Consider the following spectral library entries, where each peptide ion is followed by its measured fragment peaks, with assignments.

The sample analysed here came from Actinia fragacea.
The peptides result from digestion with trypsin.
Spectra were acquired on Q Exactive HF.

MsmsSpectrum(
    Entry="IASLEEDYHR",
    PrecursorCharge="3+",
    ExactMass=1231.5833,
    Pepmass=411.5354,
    mz=np.array([102.055,104.053,110.071,120.081,129.102,130.065,130.086,131.081,136.075,143.118,147.112,157.133,159.076,173.128,175.118,185.128,187.144,197.128,201.123,209.934,215.138,249.159,254.149,260.138,260.196,272.171,319.689,403.228,475.239,501.313,550.295,579.289,590.265,607.310,675.364,708.357,710.330,719.307,830.340,848.350]),
    intensity=np.array([94,92,204,610,283,90,116,186,627,128,212,293,179,538,244,112,89,141,155,109,188,90,111,188,99,999,150,100,134,223,211,100,133,146,105,197,101,291,92,385]),
    assignment=["immonium E","","immonium H","","","","","","immonium Y","","","a2","","","y1","b2","","","","","","","b3-H2O","","","","","","y3","","","","y4","","","","","y5","y6-H2O","y6"]
)
Conf.: 99%